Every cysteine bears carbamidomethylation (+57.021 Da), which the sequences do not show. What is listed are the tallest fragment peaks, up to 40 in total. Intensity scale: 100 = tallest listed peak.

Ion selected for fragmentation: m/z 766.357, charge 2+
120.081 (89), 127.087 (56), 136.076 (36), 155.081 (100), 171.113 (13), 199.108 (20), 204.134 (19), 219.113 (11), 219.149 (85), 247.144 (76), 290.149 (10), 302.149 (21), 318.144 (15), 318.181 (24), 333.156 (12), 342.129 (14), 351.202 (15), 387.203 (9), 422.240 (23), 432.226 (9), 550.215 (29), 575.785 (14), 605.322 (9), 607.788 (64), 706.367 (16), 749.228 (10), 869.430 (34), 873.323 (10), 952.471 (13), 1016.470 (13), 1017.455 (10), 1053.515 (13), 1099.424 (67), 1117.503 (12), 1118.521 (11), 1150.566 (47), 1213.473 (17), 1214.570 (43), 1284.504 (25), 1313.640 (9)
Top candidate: GPYPTM[+15.9949]YTFRPW
Estimated probability: 0.99
Formula: C74H98N16O18S; Calculated monoisotopic mass: 1530.6966 Da; Intensity explained: 57%; Cleavages seen: 8 of 11; Source protein: Methylmalonyl-CoA mutase, mitochondrial (MMUT, P22033); Position in protein: 94-105; Precursor neutral mass: 1530.699 Da
Assignments: Imm-F 120.081; a2 127.087; Imm-Y 136.076; b2 155.081; internal PT-CO 171.113; internal PT 199.108; a3 290.149; y2 302.149; b3 318.144; y9-CH4SO^2 575.785; y4 605.322; y9^2 607.788; y5 706.367; y6 869.430; y7-CH4SO 952.471; y7 1016.470; y8-CH4SO 1053.515; y8 1117.503; y9-CH4SO 1150.566; y9 1214.570

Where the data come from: The origin of the sample is Homo sapiens. The sample: method: Q Exactive, LC-MS/MS. Precursor fragmentation: HCD.